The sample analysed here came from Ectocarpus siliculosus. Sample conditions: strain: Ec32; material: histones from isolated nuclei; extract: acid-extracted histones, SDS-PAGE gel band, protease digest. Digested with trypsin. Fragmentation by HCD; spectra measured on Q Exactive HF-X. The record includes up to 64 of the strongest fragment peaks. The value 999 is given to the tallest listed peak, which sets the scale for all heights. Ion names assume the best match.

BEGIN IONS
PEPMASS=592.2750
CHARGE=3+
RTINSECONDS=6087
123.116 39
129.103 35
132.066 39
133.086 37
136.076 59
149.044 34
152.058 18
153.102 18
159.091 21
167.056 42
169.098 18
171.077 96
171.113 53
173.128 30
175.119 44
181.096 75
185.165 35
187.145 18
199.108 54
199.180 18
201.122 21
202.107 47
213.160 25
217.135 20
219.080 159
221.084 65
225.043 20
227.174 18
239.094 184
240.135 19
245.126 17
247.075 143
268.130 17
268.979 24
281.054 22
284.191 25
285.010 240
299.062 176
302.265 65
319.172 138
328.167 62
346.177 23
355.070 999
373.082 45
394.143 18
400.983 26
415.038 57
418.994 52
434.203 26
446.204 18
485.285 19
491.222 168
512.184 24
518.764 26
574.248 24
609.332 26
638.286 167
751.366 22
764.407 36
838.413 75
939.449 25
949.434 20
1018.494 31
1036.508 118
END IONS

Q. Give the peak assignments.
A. 175.119 (y1), 219.080 (a2), 245.126 (y2-NH3), 247.075 (b2), 319.172 (y3), 328.167 (int. FPT-H2O), 346.177 (int. FPT), 394.143 (b3), 434.203 (y4), 491.222 (y5), 518.764 (y10 2+), 638.286 (y6), 751.366 (y7), 838.413 (y8), 939.449 (y9), 1018.494 (y10-H2O), 1036.508 (y10)

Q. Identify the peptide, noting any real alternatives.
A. DMFPTFPTSLFGDGSR [confident]

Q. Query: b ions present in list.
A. b2 and b3.

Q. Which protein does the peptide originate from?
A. Small heat shock protein heat shock protein 20 (HSP20, D7FUU6), residues 46 to 61.

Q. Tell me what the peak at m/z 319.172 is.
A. m/z 319.172 is identified as y3, representing the last 3 residues (GSR), charge 1+.

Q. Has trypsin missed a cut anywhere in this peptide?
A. Missed sites: 0.